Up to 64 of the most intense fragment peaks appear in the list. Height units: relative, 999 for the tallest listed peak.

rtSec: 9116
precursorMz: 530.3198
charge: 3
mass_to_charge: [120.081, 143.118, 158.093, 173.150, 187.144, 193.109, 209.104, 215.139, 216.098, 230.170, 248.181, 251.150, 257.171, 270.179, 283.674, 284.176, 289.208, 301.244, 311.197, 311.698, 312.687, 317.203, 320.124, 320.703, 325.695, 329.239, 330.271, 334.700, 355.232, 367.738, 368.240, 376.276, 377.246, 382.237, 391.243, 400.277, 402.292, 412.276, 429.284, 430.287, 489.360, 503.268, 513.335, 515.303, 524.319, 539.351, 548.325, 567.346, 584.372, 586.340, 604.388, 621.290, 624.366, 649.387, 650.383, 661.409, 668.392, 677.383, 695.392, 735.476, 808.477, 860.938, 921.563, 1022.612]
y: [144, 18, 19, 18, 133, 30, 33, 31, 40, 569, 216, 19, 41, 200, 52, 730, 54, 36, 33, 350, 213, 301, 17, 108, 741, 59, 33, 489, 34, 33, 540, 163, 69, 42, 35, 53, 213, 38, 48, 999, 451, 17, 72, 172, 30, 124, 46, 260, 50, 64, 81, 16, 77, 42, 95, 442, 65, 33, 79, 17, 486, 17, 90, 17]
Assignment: [TMT6plex]-SLHTLFGDK[TMT6plex]L [99%]
PTMs: a TMT 6/10/11-plex tag on the N-terminus and a TMT 6/10/11-plex tag on K9 | Theoretical neutral mass: 1587.9390 Da | Error: -0.9 ppm | Share of listed intensity explained: 68% | Bonds covered: 8 of 9 | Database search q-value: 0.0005 | Protein: Albumin (ALB, P02768) | Organism: Homo sapiens
Annotation:
ion	m/z
Imm-F	120.08
int(TL-CO)	187.14
int(TL)	215.14
intact tag	230.17
int(LH)	251.15
b3(2+)	284.18
a1	289.21
b1	317.20
int(FGD)	320.12
b4-H2O(2+)	325.70
b4(2+)	334.70
b5-H2O(2+)	382.24
b5(2+)	391.24
a2	402.29
b2-H2O	412.28
b2	430.29
y2	489.36
p-H2O(3+)	524.32
a3	539.35
b3	567.35
y3	604.39
b4-H2O	650.38
y4	661.41
b4	668.39
int(FGDK[TMT6plex])	677.38
y5	808.48
y6	921.56
y7	1022.61

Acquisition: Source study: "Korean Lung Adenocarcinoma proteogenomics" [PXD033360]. Taxon: Homo sapiens. Sample conditions: material: lung tissue; clinical group: never-smoker lung adenocarcinoma without EGFR or ALK alteration; extract: tryptic peptides, high-pH reversed-phase fraction, global proteome; fraction: 11. The digestion used trypsin. MS2 spectra: HCD, acquired on Q Exactive.